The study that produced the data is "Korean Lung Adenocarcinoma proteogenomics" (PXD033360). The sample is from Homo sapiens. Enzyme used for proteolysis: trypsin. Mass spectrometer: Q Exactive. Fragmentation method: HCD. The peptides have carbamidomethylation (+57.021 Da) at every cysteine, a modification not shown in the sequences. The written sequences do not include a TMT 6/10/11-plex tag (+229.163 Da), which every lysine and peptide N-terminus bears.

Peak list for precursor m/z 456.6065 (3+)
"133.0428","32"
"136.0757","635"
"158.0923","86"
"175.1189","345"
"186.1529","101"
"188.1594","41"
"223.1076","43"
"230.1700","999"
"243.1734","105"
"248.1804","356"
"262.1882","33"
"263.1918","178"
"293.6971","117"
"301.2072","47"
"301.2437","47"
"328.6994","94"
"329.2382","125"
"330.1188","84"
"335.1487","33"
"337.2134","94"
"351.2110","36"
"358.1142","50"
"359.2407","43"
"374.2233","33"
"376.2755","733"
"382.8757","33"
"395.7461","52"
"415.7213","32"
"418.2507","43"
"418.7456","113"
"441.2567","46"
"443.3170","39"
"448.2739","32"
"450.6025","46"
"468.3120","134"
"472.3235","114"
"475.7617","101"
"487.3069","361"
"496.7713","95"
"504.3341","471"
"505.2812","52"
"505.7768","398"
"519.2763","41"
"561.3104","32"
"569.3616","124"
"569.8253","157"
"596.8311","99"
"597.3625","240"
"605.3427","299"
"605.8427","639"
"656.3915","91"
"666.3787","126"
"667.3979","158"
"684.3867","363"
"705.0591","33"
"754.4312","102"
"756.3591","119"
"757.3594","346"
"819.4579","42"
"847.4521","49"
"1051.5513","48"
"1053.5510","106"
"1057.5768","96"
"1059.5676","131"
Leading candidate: VRESYQK
Probability correct: 99%
Formula: C55[13C]8H104N14[15N]2O17
Cleavages seen: 6 of 6
Protein match: NAD(P) transhydrogenase, mitochondrial (NNT, Q13423)
Location: 1080-1086
Organism: Homo sapiens
Explained peaks:
imm. Y 136.0757
intact tag 230.1700
b2++ 243.1734
a1 301.2437
b1 329.2382
b4++ 351.2110
y1 376.2755
precursor-H2O+++ 450.6025
b2-NH3 468.3120
y2-NH3 487.3069
b6++ 496.7713
y2 504.3341
y3 667.3979
b4-NH3 684.3867
y4 754.4312
b5-NH3 847.4521